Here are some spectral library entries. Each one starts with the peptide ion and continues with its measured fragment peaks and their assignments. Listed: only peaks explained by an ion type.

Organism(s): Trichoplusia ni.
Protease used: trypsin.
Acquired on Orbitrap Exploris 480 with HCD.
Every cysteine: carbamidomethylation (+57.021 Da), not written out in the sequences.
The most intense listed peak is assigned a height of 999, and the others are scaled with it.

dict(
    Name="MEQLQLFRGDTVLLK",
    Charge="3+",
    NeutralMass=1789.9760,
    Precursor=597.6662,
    mz=[147.1127, 233.0951, 129.1022, 260.1965, 765.9519, 830.9755, 130.0862, 261.0903, 702.4261, 830.4733, 701.9234, 645.3817, 581.3531, 757.4411, 389.1501, 373.2817, 701.3560, 258.1086, 242.1862, 242.1499, 524.8120, 821.9693, 821.4697, 636.8763, 573.3992, 214.1545, 240.0978, 700.8541, 636.3730, 1289.7609],
    intensity=[999, 888, 816, 700, 592, 532, 528, 468, 427, 407, 405, 316, 265, 245, 242, 188, 138, 134, 130, 130, 118, 115, 102, 100, 100, 100, 99, 90, 73, 65],
    assignment=["y1", "a2", "y1-H2O", "y2", "y13²⁺", "y14²⁺ M+1", "y1-NH3", "b2", "y12²⁺ M+1", "y14²⁺", "y12²⁺", "y11²⁺", "y10²⁺", "y13-NH3²⁺", "b3", "y3", "b12-H2O²⁺ M+1", "internal EQ", "y2-H2O", "internal QL", "y9²⁺", "y14-NH3²⁺", "y14-H2O²⁺", "y11-NH3²⁺", "y5", "internal QL-CO", "internal EQ-H2O", "b12-H2O²⁺", "y11-H2O²⁺", "y11"]
)
Posterior probability: 0.99